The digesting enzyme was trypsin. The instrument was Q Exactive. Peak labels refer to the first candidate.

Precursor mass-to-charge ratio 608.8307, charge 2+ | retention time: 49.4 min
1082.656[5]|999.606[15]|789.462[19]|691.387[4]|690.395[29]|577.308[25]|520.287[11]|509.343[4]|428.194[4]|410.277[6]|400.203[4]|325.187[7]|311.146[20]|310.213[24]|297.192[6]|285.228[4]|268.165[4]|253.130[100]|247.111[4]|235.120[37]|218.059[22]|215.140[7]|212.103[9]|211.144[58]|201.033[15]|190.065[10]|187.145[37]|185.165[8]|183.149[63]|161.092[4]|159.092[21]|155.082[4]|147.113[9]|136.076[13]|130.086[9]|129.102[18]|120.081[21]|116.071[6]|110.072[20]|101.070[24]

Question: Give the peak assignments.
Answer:
253.130: y2 +PH
520.287: y5 +GPL
577.308: y6 +G
690.395: y7 +I
789.462: y8 +V
999.606: y10 +PL
218.059: b2 +GC(cam)
428.194: b4 +PL
235.120: y2-H2O
190.065: a2
400.203: a4
212.103: internal-GGP
268.165: internal-GPL
310.213: internal-PLV
325.187: internal-IGGP
110.072: immonium H

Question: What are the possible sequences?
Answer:
#1 GC(cam)PLVIGGPLPH, 0.95
#2 GC(cam)PLVLGGPLPH, 0.05
The sequence fits with Ile and with Leu.